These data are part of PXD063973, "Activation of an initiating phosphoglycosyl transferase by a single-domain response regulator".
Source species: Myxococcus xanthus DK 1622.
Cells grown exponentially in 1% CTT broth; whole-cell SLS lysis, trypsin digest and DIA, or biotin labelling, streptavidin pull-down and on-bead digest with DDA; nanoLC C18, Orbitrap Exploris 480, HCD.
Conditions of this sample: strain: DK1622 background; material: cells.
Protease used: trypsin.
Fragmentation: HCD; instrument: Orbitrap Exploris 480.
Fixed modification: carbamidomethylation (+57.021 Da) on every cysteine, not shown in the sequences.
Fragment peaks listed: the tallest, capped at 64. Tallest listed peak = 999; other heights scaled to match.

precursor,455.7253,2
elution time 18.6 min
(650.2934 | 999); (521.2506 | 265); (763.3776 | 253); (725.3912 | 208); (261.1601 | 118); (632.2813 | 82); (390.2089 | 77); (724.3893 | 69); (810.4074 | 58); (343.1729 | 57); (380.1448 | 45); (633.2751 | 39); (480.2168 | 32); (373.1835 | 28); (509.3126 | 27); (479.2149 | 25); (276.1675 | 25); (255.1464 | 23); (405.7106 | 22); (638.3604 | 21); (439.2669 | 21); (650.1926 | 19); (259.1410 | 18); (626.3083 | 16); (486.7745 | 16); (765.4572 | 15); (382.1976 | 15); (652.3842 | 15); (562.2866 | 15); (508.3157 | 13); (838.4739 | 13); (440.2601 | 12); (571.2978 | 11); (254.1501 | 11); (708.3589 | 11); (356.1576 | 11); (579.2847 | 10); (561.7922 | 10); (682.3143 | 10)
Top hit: FLMEQSR
Confidence in the match: likely, 80%
Alternative assignments: FLEMQSR (long shot, 5%)
The peaks leave doubt about the order of one residue pair.
Neutral mass: 909.436 Da
Interpreted peaks (best match): y5+ 650.2934; y6+ 763.3776; b2+ 261.1601; b5-NH3+ 632.2813; y3+ 390.2089; y3-NH3+ 373.1835; y6++ 382.1976